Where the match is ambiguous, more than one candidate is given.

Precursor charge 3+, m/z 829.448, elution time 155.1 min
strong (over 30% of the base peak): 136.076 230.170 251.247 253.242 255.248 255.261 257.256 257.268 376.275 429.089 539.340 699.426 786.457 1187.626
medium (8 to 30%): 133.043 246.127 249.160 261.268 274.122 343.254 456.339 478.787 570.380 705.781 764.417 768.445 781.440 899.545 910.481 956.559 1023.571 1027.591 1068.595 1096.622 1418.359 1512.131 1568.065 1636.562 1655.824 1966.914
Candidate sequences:
1) (tmt)-IINESIGAC(cam)LYLENQYK(tmt)	very high, 99%
PTMs: a TMT 6/10/11-plex tag on the N-terminus, carbamidomethylation on C9 and a TMT 6/10/11-plex tag on K17
Molecular formula: C106[13C]8H182N24[15N]2O33S
Calculated monoisotopic mass: 2485.3292 Da
Intensity explained: 53%
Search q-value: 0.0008
Measured neutral mass: 2485.322 Da
Residues the ladder does not order: L10-Y11, N14-Q15
Ion assignments: 376.275 y1 +K(tmt), 539.340 y2 +Y, 781.440 y4 +NQ, 910.481 y5 +E, 1023.571 y6 +L, 343.254 b1 +(tmt)-I, 456.339 b2 +I, 570.380 b3 +N, 699.426 b4 +E, 786.457 b5 +S, 899.545 b6 +I, 956.559 b7 +G, 1027.591 b8 +A, 1187.626 b9 +C(cam), 764.417 y4-NH3, 768.445 b5-H2O, 246.127 int C(cam)L-CO, 274.122 int C(cam)L, 133.043 C(cam) immonium, 136.076 Y immonium, 230.170 tag ion

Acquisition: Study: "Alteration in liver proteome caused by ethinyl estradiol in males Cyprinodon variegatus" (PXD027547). The analysed material came from Cyprinodon variegatus. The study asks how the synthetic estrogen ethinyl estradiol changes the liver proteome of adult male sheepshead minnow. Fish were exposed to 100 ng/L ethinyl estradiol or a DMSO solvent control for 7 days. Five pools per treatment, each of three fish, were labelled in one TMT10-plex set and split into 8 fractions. Experimental condition: run type: fraction series; material: liver; sex: male; TMT mix: 5 ethinyl estradiol 100 ng/L pools and 5 solvent control (DMSO) pools; time: 7 days exposure. Proteins were proteolysed with trypsin. The instrument in this experiment was LTQ Orbitrap Elite.